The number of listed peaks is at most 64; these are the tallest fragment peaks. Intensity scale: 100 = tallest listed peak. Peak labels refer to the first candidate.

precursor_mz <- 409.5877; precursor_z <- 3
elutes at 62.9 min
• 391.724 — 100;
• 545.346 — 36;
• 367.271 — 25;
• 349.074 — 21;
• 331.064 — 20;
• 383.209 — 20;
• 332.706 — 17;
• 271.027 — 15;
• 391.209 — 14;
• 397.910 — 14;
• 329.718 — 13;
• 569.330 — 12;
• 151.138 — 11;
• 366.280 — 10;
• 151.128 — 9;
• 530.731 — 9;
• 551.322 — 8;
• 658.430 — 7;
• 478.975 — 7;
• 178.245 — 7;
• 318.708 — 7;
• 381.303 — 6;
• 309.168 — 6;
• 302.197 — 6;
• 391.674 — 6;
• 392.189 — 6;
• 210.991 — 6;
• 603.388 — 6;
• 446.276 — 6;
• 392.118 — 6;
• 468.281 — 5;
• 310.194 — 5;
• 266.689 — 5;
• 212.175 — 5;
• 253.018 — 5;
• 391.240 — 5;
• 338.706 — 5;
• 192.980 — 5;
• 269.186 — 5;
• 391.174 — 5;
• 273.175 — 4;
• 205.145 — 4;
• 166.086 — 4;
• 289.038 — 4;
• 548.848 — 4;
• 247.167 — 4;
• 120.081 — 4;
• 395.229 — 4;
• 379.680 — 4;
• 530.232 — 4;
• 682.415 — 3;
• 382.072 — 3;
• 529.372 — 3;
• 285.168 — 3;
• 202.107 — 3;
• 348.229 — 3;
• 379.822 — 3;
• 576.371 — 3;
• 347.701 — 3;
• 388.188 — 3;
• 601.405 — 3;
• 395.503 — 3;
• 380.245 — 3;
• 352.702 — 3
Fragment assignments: 446.276 is y3 +KLW, 545.346 is y4 +V, 273.175 is y4++, 658.430 is y5 +I, 329.718 is y5++, 380.245 is y6++ +T, 468.281 is b4, 569.330 is b5 +T, 285.168 is b5++, 682.415 is b6 +I, 551.322 is b5-H2O, 332.706 is b6-H2O++
Likeliest peptide: KEPLTIVKLW
Chance of being right: 90%
Elemental formula: C60H99N13O14
Calculated mass: 1225.7434 Da
Precursor mass error: -1.8 ppm
Protein: tRNA-splicing endonuclease subunit Sen2 (TSEN2, Q8NCE0)
Protein positions: 320-329
Organism: Homo sapiens
Measured neutral mass: 1225.741 Da
Order taken from the database: K1-L4, K8-W10

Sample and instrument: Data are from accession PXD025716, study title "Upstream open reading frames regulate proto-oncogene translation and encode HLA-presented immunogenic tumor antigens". The sample derives from Homo sapiens. Conditions of this sample: material: CD34-enriched hematopoietic progenitor cells from mobilized blood; clinical group: benign (no hematological malignancy); extract: HLA class I peptides (W6/32 immunoaffinity); method: nano-LC-MS/MS, Orbitrap Fusion Lumos, CID, positive. Protease digestion: not performed. Fragmentation method: CID.